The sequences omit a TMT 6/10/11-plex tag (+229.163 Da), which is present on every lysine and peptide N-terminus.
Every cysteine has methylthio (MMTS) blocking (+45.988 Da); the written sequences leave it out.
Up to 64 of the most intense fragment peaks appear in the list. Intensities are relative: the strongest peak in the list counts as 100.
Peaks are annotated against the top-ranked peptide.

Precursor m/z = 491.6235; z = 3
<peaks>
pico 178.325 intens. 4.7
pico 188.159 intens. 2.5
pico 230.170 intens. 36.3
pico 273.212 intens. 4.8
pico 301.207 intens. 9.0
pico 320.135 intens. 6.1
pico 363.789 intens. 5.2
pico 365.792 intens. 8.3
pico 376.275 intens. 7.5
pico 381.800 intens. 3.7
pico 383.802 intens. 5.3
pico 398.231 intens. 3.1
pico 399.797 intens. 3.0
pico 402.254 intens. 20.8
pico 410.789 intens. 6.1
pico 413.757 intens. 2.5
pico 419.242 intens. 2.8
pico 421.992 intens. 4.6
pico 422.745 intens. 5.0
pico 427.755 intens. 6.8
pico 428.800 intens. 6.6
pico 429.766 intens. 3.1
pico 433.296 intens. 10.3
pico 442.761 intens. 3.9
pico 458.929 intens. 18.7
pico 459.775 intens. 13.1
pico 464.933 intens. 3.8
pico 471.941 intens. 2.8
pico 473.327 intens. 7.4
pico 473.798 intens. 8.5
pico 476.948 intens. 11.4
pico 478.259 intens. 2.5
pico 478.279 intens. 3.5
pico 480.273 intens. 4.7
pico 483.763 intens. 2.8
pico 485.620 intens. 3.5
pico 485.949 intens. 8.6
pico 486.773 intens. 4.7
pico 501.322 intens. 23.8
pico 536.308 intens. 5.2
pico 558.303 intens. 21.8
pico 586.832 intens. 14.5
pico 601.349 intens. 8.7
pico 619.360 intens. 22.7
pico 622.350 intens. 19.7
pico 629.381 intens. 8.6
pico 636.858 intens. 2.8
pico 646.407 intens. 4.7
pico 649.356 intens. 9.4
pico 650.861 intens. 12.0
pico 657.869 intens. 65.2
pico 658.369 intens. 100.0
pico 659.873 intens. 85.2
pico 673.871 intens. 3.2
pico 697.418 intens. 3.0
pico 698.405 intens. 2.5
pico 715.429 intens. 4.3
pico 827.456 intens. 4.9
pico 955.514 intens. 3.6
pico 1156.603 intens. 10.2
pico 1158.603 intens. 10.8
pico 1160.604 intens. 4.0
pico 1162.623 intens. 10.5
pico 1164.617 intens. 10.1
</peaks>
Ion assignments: y1+ at 376.275; y2+ at 433.296; y4+ at 619.360; y6++ at 422.745; y7++ at 486.773; y8++ at 536.308; y9++ at 586.832; b1+ at 301.207; b2+ at 402.254; b3+ at 501.322; b4+ at 629.381; b5+ at 698.405; b6++ at 427.755; y4-H2O+ at 601.349; y6-NH3+ at 827.456; y7-NH3+ at 955.514; y7-NH3++ at 478.259; b6-NH3++ at 419.242; b7-NH3++ at 483.763; a1+ at 273.212; a3+ at 473.327; parent-H2O+++ at 485.620; parent-NH3+++ at 485.949; cleaved tag at 230.170
Proposed peptide: ATVQS[Dehydrated]REGGK
Confidence: probable, 90%
Alternatives: none
Calculated monoisotopic mass: 1471.8513 Da
Precursor error: -1.8 ppm
Share of listed intensity explained: 31%
Cleavages seen: 8 of 9
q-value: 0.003
Stretches of unproven order: E7-G8

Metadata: In terms of species, the sample is from Mus musculus. Recorded for this sample: strain: C57BL/6J; material: quadriceps muscle; extract: TiO2 phosphopeptide enrichment (acetyl-lysine flow-through); sex: female; mixed groups: young, aged, aged + Corylin, pooled reference. The enzyme used for digestion was trypsin. Data acquired on Orbitrap Fusion Lumos.